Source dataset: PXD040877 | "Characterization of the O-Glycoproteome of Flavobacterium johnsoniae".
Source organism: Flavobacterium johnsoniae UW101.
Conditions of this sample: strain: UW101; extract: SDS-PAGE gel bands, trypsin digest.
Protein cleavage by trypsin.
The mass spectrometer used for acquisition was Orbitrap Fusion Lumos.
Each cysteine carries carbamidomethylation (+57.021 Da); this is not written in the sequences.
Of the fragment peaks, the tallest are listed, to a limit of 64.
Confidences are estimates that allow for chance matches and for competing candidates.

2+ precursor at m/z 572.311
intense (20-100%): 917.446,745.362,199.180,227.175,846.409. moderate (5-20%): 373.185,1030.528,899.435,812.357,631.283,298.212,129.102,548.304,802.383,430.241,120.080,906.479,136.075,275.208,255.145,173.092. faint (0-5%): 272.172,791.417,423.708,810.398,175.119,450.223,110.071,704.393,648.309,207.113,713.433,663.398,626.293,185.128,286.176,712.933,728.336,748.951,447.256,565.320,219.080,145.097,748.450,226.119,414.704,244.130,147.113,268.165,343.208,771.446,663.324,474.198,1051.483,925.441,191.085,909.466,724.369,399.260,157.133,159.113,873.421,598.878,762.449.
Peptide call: ILATPW(+31.99)SAPR
Probability correct: 0.90
Modified residues: dioxidation on W6
Theoretical neutral mass: 1142.6084 Da
Matched intensity: 76%
Backbone bonds with an ion: 9 of 9
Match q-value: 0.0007
Source protein: Candidate beta-glycosidase glycoside hydrolase family 5 (Fjoh_1905, A5FIN0)
Location: 171-180
Species: Flavobacterium johnsoniae
Residues the ladder does not order: none
Peak labels: y1 175.119, y2 272.172, y3 343.208, y4 430.241, y5 648.309, y6 745.362, y6++ 373.185, y7 846.409, y7++ 423.708, y8 917.446, y9 1030.528, b2 227.175, b3 298.212, b4 399.260, y2-NH3 255.145, y5-NH3 631.283, y6-NH3 728.336, y7-H2O++ 414.704, y8-H2O 899.435, y8-H2O++ 450.223, a2 199.180, int AT-CO 145.097, int LA-CO 157.133, int AT 173.092, int LA 185.128, int LAT-H2O 268.165, int LAT 286.176, int PW(+31.99)SA 474.198